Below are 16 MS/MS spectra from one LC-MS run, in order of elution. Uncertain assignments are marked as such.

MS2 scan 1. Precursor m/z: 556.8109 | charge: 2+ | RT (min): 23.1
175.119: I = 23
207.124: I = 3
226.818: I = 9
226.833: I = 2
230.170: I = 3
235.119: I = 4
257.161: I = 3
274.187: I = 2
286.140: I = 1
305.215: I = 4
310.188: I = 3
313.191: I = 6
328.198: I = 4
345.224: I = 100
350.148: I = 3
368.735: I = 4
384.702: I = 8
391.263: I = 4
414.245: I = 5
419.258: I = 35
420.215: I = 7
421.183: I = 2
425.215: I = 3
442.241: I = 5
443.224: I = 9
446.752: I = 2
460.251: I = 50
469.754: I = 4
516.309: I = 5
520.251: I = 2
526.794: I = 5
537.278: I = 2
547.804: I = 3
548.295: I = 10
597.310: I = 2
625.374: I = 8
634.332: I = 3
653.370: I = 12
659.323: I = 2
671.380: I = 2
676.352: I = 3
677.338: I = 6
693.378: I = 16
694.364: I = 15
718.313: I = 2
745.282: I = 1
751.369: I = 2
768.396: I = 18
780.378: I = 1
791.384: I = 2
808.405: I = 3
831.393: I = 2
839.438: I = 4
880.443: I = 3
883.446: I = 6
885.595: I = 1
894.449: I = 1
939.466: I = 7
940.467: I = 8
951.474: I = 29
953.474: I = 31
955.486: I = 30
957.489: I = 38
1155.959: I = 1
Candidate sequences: {"[TMTpro]-NPHN[Deamidated]AVR": 0.99}
Monoisotopic mass: 1111.6059 Da | Precursor mass error: +1.2 ppm | Share of listed intensity explained: 60% | Measured neutral mass: 1111.607 Da | Order taken from the database: none
What each peak is: 345.224: y3+; 460.251: y4+; 419.258: b1+; 175.119: y1+; 768.396: b4+; 694.364: y6+; 653.370: b3+; 548.295: parent-NH3++; 443.224: y4-NH3+; 625.374: a3+; 384.702: b4++; 420.215: b5++; 677.338: y6-NH3+; 442.241: y4-H2O+; 516.309: b2+; 469.754: b6++; 235.119: internal PH; 328.198: y3-NH3+; 839.438: b5+; 305.215: intact tag; 391.263: a1+; 207.124: internal PH-CO; 257.161: y2-NH3+; 547.804: parent-H2O++; 350.148: internal PHN[Deamidated]; 597.310: y5+; 520.251: internal PHN[Deamidated]AV; 421.183: internal PHN[Deamidated]A; 751.369: b4-NH3+; 274.187: y2+; 286.140: internal N[Deamidated]AV

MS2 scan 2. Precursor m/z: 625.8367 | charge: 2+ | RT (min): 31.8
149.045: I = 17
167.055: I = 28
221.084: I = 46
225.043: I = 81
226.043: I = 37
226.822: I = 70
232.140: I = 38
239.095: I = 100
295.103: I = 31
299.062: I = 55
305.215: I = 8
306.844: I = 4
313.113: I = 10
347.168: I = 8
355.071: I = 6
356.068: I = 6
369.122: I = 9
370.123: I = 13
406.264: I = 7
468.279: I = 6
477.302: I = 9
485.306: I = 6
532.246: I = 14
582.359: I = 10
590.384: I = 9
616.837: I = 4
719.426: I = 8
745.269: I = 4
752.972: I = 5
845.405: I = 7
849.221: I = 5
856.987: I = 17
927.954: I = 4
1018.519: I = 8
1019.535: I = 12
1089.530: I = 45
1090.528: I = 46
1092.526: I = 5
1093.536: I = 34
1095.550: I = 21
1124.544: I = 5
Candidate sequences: {"[TMTpro]-TAIEQGN[Deamidated]GR": 0.80}
Measured neutral mass: 1249.659 Da
What each peak is: 232.140: y2+; 532.246: y5+; 1019.535: b7+; 590.384: b3+; 477.302: b2+; 719.426: b4+; 305.215: intact tag; 347.168: y3+; 845.405: y8+; 406.264: b1+; 616.837: parent-H2O++

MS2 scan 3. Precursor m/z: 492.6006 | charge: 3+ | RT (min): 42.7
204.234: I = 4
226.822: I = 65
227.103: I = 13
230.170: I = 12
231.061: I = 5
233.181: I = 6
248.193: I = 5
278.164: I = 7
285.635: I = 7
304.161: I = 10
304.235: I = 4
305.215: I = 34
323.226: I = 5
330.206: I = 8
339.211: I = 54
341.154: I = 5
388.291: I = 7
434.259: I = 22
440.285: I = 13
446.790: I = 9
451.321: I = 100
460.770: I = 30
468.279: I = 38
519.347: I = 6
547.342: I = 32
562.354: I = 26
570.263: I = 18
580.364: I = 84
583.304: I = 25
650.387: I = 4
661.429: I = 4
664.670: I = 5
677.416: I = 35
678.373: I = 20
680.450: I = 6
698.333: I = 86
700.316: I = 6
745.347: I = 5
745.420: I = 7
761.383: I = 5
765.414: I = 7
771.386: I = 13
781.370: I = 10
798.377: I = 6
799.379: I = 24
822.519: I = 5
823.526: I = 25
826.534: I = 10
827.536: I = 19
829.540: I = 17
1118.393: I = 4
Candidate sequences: {"[TMTpro]-YN[Deamidated]DTPEK[TMTpro]": 0.99}
Monoisotopic mass: 1474.7801 Da | Precursor mass error: -0.1 ppm | Share of listed intensity explained: 58% | Measured neutral mass: 1474.780 Da | Order taken from the database: none
What each peak is: 451.321: y1+; 698.333: b3+; 580.364: y2+; 339.211: y3++; 468.279: b1+; 677.416: y3+; 305.215: intact tag; 562.354: y2-H2O+; 583.304: b2+; 799.379: b4+; 227.103: internal PE; 440.285: a1+; 771.386: a4+; 781.370: b4-H2O+; 330.206: y3-H2O++; 231.061: internal N[Deamidated]D

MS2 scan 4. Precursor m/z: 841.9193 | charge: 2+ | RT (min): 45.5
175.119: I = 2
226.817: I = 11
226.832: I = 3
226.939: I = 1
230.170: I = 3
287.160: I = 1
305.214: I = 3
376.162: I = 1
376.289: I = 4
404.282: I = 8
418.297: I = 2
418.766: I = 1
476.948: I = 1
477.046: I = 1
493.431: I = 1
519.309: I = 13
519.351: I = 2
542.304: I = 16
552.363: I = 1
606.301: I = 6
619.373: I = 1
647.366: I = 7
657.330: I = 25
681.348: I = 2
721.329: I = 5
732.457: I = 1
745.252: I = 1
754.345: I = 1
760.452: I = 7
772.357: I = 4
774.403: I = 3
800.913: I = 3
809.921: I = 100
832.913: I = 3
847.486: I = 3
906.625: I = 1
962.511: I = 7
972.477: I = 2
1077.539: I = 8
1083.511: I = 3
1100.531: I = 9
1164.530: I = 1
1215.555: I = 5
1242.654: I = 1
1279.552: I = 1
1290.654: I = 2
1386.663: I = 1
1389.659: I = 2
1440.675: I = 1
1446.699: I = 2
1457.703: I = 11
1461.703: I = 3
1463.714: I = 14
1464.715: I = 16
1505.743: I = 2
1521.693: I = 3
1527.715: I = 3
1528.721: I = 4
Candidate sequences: {"[TMTpro]-VDQLSN[Deamidated]DVNAM[Oxidation]R": 0.99}
Monoisotopic mass: 1681.8266 Da | Precursor mass error: -1.5 ppm | Share of listed intensity explained: 70% | Measured neutral mass: 1681.824 Da | Order taken from the database: V8-N9, A10-M11
What each peak is: 809.921: parent-CH4SO++; 657.330: y6-CH4SO+; 542.304: y5-CH4SO+; 519.309: b2+; 1100.531: y10-CH4SO+; 1077.539: b7+; 404.282: b1+; 760.452: b4+; 962.511: b6+; 647.366: b3+; 606.301: y5+; 721.329: y6+; 1215.555: y11-CH4SO+; 772.357: y7-CH4SO+; 376.289: a1+; 305.214: intact tag; 832.913: parent-H2O++; 847.486: b5+; 972.477: y9-CH4SO+; 175.119: y1+; 1290.654: b9+; 619.373: a3+; 1164.530: y10+; 1279.552: y11+; 732.457: a4+; 376.162: y3-NH3+

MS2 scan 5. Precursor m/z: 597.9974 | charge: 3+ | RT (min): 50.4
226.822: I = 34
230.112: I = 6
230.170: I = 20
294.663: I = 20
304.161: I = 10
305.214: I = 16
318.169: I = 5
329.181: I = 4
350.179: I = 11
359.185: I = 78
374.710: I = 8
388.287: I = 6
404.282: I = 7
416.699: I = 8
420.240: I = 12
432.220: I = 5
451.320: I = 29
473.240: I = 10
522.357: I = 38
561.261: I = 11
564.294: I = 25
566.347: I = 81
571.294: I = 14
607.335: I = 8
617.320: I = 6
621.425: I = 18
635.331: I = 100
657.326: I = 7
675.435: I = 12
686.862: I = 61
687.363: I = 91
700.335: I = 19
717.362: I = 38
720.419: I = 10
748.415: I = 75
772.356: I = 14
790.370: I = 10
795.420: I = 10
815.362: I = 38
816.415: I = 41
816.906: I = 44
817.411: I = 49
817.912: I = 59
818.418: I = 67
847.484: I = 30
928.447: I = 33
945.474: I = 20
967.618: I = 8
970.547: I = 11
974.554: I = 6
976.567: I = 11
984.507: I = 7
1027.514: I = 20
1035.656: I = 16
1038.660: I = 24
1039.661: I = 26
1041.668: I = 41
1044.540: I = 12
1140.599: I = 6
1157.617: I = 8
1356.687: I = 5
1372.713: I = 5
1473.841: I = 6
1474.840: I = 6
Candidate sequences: {"[TMTpro]-N[Deamidated]GSALVIDEAGRER": 0.90}
Monoisotopic mass: 1790.9447 Da | Precursor mass error: +14.3 ppm | Share of listed intensity explained: 51% | Measured neutral mass: 1790.970 Da | Order taken from the database: G2-S3, A10-R12, E13-R14
What each peak is: 635.331: b4+; 687.363: y13++ iso1; 359.185: y6++; 748.415: b5+; 686.862: y13++; 815.362: y7-NH3+; 717.362: y6+; 928.447: y8-NH3+; 847.484: b6+; 564.294: b3+; 294.663: y5++; 1027.514: y9-NH3+; 945.474: y8+; 700.335: y6-NH3+; 305.214: intact tag; 571.294: y5-NH3+; 1044.540: y9+; 420.240: b1+; 350.179: y6-H2O++; 720.419: a5+; 304.161: y2+; 473.240: y8++; 607.335: a4+; 416.699: y7++; 1157.617: y10+; 617.320: b4-H2O+; 1140.599: y10-NH3+; 1372.713: y13+; 329.181: internal GSAL

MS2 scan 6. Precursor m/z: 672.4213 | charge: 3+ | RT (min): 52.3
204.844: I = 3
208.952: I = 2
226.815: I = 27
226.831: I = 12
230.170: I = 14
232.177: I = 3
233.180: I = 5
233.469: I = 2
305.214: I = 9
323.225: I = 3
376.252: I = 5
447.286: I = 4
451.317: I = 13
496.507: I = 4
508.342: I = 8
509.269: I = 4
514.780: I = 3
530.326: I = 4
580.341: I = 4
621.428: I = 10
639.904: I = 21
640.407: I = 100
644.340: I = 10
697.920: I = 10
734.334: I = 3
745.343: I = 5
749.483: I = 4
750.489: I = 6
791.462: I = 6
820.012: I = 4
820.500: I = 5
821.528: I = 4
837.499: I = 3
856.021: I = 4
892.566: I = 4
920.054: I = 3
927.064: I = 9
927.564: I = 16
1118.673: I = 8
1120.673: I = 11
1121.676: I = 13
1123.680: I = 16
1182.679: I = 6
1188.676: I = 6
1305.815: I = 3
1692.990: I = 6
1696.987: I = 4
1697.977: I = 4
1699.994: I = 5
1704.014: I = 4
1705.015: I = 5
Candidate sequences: {"[TMTpro]-AAIK[TMTpro]GQTDLGK[TMTpro] via the M+1 peak": 0.99}
Monoisotopic mass: 2013.2404 Da | Share of listed intensity explained: 39% | Measured neutral mass: 2014.242 Da (M+1 peak) | Order taken from the database: I3-Q6
What each peak is: 640.407: b7++ iso1; 639.904: b7++; 451.317: y1+; 621.428: y3+; 305.214: intact tag; 508.342: y2+; 376.252: b1+; 820.012: y10++; 447.286: b2+; 837.499: y5+

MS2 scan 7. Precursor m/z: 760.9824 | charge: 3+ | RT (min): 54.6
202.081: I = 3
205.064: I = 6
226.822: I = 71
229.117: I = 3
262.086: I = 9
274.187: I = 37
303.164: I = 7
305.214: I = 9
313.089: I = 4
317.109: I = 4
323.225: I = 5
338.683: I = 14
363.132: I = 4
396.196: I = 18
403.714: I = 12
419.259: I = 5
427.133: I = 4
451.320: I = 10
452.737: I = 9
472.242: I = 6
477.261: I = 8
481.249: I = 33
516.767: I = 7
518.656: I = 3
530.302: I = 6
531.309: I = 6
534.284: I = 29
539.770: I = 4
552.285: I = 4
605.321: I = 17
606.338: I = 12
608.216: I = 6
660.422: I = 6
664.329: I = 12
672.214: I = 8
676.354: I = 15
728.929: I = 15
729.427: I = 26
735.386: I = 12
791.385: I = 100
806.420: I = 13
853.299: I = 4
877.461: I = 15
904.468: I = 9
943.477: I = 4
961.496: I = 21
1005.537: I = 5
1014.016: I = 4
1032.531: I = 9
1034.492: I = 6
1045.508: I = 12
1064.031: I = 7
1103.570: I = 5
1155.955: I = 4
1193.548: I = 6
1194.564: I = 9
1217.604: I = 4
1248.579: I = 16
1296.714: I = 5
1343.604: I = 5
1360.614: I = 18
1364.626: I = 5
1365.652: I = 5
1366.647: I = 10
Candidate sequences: {"[TMTpro]-NDAADLGAAGGM[Oxidation]GGMGGMGGM[Dioxidation]M": 0.55, "[TMTpro]-NDAADLGAAGGMGGM[Oxidation]GGMGGM[Dioxidation]M": 0.25}
The peaks do not settle the modification site.
Measured neutral mass: 2279.925 Da
What each peak is (best match): 791.385: b5+; 534.284: b2+; 961.496: b7+; 605.321: b3+; 676.354: b4+; 1032.531: b8+; 904.468: b6+; 305.214: intact tag; 262.086: internal GGM[Oxidation]; 672.214: y7+; 419.259: b1+; 1364.626: b12+; 1103.570: b9+; 427.133: y4+; 1217.604: b11+; 313.089: y2+; 943.477: b7-H2O+

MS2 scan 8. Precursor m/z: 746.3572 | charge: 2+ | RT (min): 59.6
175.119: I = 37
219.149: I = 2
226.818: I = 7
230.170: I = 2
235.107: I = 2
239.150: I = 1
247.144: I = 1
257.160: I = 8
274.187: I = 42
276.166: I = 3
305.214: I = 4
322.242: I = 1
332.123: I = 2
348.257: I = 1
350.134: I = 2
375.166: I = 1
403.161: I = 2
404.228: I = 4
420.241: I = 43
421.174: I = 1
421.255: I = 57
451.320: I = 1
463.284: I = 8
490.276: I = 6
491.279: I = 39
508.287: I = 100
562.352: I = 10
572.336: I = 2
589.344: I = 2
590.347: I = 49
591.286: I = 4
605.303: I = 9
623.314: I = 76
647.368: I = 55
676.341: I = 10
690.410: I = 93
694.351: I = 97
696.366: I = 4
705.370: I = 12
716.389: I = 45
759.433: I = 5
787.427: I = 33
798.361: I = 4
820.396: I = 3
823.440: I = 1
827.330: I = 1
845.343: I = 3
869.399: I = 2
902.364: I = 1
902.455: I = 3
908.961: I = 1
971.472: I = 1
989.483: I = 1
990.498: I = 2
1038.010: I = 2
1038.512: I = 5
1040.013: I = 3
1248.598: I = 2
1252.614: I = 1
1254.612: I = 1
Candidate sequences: {"[TMTpro]-DAVGC[Trioxidation]ADSFVR": 0.90}
Monoisotopic mass: 1490.6996 Da | Precursor mass error: +0.2 ppm | Share of listed intensity explained: 74% | Measured neutral mass: 1490.700 Da | Order taken from the database: none
What each peak is: 508.287: y4+; 694.351: y6+; 623.314: y5+; 421.255: y3+; 647.368: b4+; 590.347: b3+; 420.241: b1+; 274.187: y2+; 491.279: b2+; 175.119: y1+; 676.341: y6-H2O+; 562.352: a3+; 605.303: y5-H2O+; 257.160: y2-NH3+; 463.284: a2+; 490.276: y4-H2O+; 798.361: b5+; 404.228: y3-NH3+; 305.214: intact tag; 845.343: y7+; 869.399: b6+; 235.107: internal SF; 350.134: internal DSF; 332.123: internal DSF-H2O; 219.149: internal FV-CO; 572.336: b3-H2O+; 421.174: internal ADSF; 827.330: y7-H2O+; 247.144: internal FV; 902.364: y8+

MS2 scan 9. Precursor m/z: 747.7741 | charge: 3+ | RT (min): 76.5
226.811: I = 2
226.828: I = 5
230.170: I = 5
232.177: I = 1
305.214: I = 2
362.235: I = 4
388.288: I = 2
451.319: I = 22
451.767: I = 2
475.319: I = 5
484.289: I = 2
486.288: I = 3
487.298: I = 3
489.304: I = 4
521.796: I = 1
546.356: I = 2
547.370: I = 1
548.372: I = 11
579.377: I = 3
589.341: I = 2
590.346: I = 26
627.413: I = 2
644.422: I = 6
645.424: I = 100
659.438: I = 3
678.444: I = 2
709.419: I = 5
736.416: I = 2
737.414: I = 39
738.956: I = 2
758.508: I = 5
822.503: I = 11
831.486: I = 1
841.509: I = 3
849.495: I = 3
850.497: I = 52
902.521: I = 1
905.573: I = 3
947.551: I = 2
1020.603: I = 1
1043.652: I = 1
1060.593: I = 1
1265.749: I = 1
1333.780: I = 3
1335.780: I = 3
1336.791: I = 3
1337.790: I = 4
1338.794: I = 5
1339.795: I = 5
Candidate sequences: {"[TMTpro]-VAALN[Deamidated]GAGTLQVYVQK[TMTpro]": 0.90}
Monoisotopic mass: 2240.3026 Da | Precursor mass error: -0.9 ppm | Share of listed intensity explained: 14% | Measured neutral mass: 2240.300 Da | Order taken from the database: V1-A2, N5-G6, G8-T9, L10-V12
What each peak is: 451.319: y1+; 1339.795: y9+; 475.319: b2+; 841.509: y4+; 659.438: b4+; 579.377: y2+; 305.214: intact tag; 678.444: y3+; 546.356: b3+; 831.486: b6+; 1265.749: y8-NH3+; 902.521: b7+; 1060.593: b9+

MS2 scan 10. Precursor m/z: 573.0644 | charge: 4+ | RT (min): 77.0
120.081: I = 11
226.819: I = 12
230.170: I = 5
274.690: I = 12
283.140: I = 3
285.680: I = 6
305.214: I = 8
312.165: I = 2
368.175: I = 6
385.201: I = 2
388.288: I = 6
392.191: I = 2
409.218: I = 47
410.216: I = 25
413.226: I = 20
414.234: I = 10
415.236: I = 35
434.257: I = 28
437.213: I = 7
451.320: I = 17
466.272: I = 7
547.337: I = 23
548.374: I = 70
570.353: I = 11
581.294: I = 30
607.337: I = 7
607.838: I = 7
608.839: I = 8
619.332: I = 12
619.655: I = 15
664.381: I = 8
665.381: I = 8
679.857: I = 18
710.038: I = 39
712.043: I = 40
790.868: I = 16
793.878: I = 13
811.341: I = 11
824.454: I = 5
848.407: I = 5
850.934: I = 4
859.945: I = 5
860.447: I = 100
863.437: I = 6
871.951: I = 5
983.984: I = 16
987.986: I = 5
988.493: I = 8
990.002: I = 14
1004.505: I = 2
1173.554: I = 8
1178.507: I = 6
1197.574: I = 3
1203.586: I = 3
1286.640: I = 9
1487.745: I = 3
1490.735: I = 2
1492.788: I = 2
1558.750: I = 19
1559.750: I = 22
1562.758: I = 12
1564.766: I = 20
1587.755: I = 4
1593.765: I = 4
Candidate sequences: {"[TMTpro]-EIPMRPGQLFMDPK[TMTpro] plus a sodium ion in place of a proton (+21.982 Da), site not determined": 0.40}
Measured neutral mass: 2288.228 Da
What each peak is: 548.374: y2+; 434.257: b1+; 547.337: b2+; 679.857: y9++; 451.320: y1+; 619.332: y13+++; 274.690: y2++; 120.081: F immonium; 305.214: intact tag; 466.272: b5++; 607.838: b8++ iso1; 607.337: b8++; 863.437: y12-NH3++; 871.951: y12++; 283.140: internal PGQ; 385.201: internal PMR

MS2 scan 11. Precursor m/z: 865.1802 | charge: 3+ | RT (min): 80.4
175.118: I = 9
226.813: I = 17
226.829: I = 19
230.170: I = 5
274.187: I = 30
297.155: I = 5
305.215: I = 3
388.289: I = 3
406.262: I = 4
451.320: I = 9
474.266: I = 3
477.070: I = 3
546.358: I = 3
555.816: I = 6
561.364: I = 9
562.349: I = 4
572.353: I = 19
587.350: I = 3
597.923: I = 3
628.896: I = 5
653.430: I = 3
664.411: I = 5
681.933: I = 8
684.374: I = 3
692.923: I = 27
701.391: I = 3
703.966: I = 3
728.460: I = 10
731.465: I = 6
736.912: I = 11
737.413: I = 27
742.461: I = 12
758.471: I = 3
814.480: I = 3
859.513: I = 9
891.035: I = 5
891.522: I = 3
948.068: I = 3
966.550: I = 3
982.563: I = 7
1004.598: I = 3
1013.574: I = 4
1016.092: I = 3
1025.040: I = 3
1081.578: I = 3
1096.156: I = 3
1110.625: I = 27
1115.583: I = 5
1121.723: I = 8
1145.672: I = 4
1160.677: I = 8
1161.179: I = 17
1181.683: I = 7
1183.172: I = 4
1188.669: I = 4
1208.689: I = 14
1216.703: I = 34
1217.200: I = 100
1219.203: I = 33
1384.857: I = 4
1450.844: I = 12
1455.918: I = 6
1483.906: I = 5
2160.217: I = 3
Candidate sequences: {"[TMTpro]-K[TMTpro]VVADIAGVPAQINIAEVR, carrying a sodium ion in place of a proton (+21.982 Da) at an undetermined site": 0.90}
Measured neutral mass: 2592.519 Da
What each peak is: 274.187: y2+; 692.923: b8++; 1110.625: y10+; 572.353: b5++; 1161.179: b17++ iso1; 742.461: b9++; 1450.844: y14+; 175.118: y1+; 1160.677: b17++; 1455.918: a9+; 555.816: y10++; 628.896: b6++; 297.155: internal PAQ; 664.411: b7++; 1483.906: b9+; 1013.574: y9+; 701.391: y6+; 1096.156: b16++; 814.480: y7+; 305.215: intact tag; 587.350: y5+; 474.266: y4+

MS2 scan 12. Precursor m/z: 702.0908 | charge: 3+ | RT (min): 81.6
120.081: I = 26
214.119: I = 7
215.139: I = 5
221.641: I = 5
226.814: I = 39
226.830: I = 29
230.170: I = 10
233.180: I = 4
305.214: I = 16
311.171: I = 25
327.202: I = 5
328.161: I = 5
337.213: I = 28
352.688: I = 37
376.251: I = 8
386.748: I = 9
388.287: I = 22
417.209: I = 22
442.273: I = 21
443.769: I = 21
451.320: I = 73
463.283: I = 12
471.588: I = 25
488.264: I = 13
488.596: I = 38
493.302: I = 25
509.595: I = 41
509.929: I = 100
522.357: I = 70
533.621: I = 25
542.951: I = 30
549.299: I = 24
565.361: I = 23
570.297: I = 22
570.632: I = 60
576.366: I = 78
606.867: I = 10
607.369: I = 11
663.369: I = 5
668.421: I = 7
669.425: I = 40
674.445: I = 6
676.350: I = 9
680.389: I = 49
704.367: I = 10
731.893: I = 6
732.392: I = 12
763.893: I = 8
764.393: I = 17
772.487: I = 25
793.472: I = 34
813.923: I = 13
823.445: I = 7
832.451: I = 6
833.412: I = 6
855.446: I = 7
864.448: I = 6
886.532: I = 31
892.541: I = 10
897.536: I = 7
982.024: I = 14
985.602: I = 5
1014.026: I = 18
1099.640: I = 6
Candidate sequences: {"[TMTpro]-ASLPVNVNIVIN[Deamidated]NK[TMTpro]": 0.95}
Monoisotopic mass: 2103.2549 Da | Precursor mass error: -2.0 ppm | Share of listed intensity explained: 30% | Measured neutral mass: 2103.251 Da | Order taken from the database: P4-V5
What each peak is: 576.366: b3+; 451.320: y1+; 680.389: y3+; 793.472: y4+; 886.532: b6+; 311.171: internal PVN; 772.487: b5+; 565.361: y2+; 305.214: intact tag; 463.283: b2+; 892.541: y5+; 376.251: b1+; 1099.640: b8+; 328.161: internal NVN; 985.602: b7+; 663.369: y3-NH3+; 327.202: internal VNI

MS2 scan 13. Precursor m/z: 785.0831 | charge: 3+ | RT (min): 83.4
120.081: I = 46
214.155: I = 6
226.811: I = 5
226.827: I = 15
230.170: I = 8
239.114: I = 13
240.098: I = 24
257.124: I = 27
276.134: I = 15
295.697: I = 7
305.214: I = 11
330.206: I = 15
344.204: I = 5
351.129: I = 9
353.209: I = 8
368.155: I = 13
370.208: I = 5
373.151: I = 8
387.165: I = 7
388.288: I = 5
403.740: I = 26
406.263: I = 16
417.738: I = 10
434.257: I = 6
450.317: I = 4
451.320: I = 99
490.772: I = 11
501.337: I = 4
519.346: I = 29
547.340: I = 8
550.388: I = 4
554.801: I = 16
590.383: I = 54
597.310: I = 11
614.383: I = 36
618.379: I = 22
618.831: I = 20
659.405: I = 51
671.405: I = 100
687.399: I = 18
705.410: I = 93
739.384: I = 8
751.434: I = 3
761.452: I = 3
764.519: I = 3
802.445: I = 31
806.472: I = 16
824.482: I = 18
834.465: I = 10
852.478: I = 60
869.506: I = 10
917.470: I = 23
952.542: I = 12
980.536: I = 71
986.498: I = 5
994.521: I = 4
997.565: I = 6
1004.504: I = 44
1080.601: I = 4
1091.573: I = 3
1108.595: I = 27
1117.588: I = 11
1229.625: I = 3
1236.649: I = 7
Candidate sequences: no peptide assigned
Measured neutral mass: 2352.227 Da

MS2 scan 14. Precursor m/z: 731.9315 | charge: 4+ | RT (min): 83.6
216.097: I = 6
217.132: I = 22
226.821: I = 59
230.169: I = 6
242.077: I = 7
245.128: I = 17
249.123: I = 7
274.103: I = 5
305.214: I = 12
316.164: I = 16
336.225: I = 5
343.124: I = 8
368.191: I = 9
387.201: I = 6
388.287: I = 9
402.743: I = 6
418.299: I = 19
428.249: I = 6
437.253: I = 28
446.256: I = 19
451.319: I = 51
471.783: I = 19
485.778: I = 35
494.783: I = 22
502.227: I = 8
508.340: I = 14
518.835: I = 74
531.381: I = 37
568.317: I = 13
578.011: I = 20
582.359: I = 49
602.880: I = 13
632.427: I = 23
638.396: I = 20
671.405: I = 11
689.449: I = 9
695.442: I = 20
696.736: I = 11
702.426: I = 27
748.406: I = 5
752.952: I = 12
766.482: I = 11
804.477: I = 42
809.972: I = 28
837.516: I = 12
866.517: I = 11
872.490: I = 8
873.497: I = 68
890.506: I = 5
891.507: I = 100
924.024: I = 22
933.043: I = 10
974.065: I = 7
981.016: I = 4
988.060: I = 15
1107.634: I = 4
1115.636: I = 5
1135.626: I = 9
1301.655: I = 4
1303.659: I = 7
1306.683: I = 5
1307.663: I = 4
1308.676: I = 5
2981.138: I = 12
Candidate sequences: {"[TMTpro]-ADLK[TMTpro]PAAQTNIN[Deamidated]QLAAIMK[TMTpro]": 0.95}
Monoisotopic mass: 2923.6986 Da | Precursor mass error: -0.6 ppm | Share of listed intensity explained: 34% | Measured neutral mass: 2923.697 Da | Order taken from the database: A1-K4, P5-A6
What each peak is: 518.835: b4++; 451.319: y1+; 582.359: y2+; 809.972: b10++; 702.426: b8++; 924.024: b12++; 695.442: y3+; 638.396: b7++; 988.060: b13++; 602.880: b6++; 752.952: b9++; 837.516: y5+; 305.214: intact tag; 866.517: b11++; 766.482: y4+; 368.191: internal PAAQ; 1115.636: b16++

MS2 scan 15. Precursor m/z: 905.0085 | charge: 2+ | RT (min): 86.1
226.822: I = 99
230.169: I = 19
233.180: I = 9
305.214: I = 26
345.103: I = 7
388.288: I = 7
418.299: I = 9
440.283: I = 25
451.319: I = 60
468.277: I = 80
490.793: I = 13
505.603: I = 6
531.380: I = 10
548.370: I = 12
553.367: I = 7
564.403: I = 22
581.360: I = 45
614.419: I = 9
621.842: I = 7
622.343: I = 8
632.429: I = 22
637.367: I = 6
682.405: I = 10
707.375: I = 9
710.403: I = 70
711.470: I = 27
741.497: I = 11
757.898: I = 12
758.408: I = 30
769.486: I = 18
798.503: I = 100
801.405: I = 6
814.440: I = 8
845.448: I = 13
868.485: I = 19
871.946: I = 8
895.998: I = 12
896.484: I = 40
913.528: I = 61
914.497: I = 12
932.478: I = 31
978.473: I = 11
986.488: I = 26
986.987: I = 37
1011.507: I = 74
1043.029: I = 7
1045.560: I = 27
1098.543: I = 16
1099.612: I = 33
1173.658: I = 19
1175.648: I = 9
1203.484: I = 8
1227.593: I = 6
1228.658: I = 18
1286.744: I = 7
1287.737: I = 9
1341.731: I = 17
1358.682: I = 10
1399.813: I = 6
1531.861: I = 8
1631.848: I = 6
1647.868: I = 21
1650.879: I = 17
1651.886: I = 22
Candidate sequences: {"[TMTpro]-YLEWN[Deamidated]SFLK[TMTpro]": 0.99}
Monoisotopic mass: 1808.0006 Da | Precursor mass error: +1.0 ppm | Share of listed intensity explained: 55% | Measured neutral mass: 1808.002 Da | Order taken from the database: none
What each peak is: 798.503: y4+; 468.277: b1+; 1011.507: b5+; 710.403: b3+; 913.528: y5+; 451.319: y1+; 581.360: b2+; 896.484: b4+; 1099.612: y6+; 711.470: y3+; 305.214: intact tag; 440.283: a1+; 564.403: y2+; 868.485: a4+; 1228.658: y7+; 1341.731: y8+; 1098.543: b6+; 895.998: parent-H2O++; 1358.682: b8+; 682.405: a3+; 553.367: a2+; 1227.593: b7-H2O+

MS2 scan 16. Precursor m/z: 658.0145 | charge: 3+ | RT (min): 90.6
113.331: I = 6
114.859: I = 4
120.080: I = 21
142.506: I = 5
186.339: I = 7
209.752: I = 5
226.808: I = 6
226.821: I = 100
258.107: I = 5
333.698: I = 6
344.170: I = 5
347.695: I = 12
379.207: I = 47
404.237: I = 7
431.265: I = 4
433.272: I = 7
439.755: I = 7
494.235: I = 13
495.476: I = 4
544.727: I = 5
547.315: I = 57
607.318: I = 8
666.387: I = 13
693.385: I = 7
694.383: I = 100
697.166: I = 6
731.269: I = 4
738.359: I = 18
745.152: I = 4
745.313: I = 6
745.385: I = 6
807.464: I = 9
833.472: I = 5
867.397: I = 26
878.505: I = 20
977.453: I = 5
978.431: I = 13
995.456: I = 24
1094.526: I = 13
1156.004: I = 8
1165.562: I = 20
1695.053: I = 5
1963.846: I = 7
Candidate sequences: {"[TMTpro]-GANFIAVQEMLDGFR": 0.75}
Measured neutral mass: 1971.022 Da
What each peak is: 694.383: b4+; 547.315: b3+; 379.207: y3+; 867.397: y7+; 995.456: y8+; 120.080: F immonium; 878.505: b6+; 1165.562: y10+; 738.359: y6+; 1094.526: y9+; 666.387: a4+; 978.431: y8-NH3+; 494.235: y4+; 807.464: b5+; 607.318: y5+; 433.272: b2+; 258.107: internal QE; 977.453: y8-H2O+; 431.265: internal FIAV

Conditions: The protein sample was treated with trypsin for digestion. Instrument used: Orbitrap Fusion Lumos.